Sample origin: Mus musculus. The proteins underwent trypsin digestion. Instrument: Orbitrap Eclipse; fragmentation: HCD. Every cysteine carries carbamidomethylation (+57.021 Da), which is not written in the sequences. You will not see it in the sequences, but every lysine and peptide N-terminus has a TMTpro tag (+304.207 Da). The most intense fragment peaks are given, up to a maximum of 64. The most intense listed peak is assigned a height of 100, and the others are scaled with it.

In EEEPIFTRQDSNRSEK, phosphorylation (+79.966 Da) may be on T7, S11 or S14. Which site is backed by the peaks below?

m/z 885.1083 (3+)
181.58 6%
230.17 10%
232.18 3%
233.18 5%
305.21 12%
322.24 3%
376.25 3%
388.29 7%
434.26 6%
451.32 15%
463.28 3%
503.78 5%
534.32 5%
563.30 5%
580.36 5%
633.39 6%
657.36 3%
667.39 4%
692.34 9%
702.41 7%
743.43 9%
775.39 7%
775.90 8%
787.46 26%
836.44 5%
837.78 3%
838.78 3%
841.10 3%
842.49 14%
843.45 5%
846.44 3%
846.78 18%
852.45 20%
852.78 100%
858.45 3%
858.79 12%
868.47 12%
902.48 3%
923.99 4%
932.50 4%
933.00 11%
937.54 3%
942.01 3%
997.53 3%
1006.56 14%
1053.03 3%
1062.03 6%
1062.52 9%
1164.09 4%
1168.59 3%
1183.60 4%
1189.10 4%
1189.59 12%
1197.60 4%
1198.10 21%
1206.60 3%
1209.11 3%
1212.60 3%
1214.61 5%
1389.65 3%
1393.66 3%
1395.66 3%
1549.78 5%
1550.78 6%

The modification lies on S11, hence EEEPIFTRQDS(ph)NRSEK. Placement on S11 fits y3 at 667.39 and y5 at 937.54; placement on S14 does not. Ion(s) b10 2+ at 775.39 and b10 at 1549.78: match for S11, no match for T7.

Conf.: 0.98
Ions assigned:
cleaved tag	305.21
b1	434.26
y1	451.32
y6-H3PO4 2+	503.78
b2	563.30
y2	580.36
y3	667.39
b3	692.34
b10 2+	775.39
b10 2+ 13C	775.90
parent-H3PO4 3+	852.45
b5	902.48
y13-H3PO4 2+	932.50
y5	937.54
y6-H3PO4	1006.56
b10	1549.78
b10 13C	1550.78